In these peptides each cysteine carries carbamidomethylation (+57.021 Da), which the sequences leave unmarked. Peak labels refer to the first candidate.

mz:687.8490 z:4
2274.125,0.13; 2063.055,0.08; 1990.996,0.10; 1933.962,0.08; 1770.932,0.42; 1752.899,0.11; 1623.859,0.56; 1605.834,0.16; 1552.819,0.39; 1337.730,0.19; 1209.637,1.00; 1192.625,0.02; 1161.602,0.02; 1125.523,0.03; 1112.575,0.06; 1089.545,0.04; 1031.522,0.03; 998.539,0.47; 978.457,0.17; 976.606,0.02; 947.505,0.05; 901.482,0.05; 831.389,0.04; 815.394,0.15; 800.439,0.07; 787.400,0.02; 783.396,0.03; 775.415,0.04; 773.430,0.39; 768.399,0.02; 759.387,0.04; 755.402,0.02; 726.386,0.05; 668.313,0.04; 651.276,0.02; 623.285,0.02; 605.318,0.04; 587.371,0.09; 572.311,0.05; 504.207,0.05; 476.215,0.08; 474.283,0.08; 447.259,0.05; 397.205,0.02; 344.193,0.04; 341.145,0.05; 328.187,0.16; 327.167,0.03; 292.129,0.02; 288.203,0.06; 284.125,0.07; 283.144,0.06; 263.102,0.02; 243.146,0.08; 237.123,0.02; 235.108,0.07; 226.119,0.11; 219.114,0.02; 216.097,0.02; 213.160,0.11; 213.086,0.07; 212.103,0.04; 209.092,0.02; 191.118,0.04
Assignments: 1209.64: y_10; 1623.86: y_14; 998.54: y_8; 1770.93: y_15; 773.43: y_6; 1552.82: y_13; 1337.73: y_11; 978.46: b_9; 328.19: b_3; 1605.83: y_14-H2O; 815.39: b_8; 2274.13: y_20; 213.16: b_2; 1752.90: y_15-H2O; 226.12: internal PQ; 1991.00: y_17; 587.37: y_4; 1933.96: y_16; 243.15: internal NK; 474.28: y_3; 284.13: internal PDA; 235.11: internal DF-CO; 213.09: internal PD; 1112.58: y_9; 288.20: y_2; 901.48: y_7; 341.15: internal PDAG; 726.39: y_12²⁺; 504.21: internal PDAGY; 572.31: b_5; 212.10: internal PN; 191.12: internal FA-CO; 605.32: y_10²⁺; 344.19: internal TNK; 1031.52: y_18²⁺; 1125.52: b_10; 1192.63: y_10-NH3; 216.10: internal TN; 292.13: internal AGY; 651.28: internal PDAGYF; 768.40: y_13-NH3²⁺; 263.10: internal DF; 219.11: internal FA; 787.40: a_8
Likeliest peptide: LVDFPDAGYFATNKPNPQGEIWLR
Reliability: 0.99
Close rivals: none in contention
Modified residues: none; Theoretical neutral mass: 2747.3708 Da; Explained intensity: 88%; Cleavages seen: 20 of 23; From protein: AMP-dependent synthetase/ligase domain-containing protein (SMACR_01764, A0A8S9A0U6); Protein positions: 496-519; Precursor neutral mass: 2747.367 Da; Order not shown by the fragments: L1-V2, G19-E20, L23-R24

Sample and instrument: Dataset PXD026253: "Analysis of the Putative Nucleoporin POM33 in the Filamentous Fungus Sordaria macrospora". Sample organism: Sordaria macrospora. Cleavage enzyme: trypsin. These spectra were measured on Q Exactive HF. Fragment peaks have been charge-reduced to 1+ wherever their charge could be determined.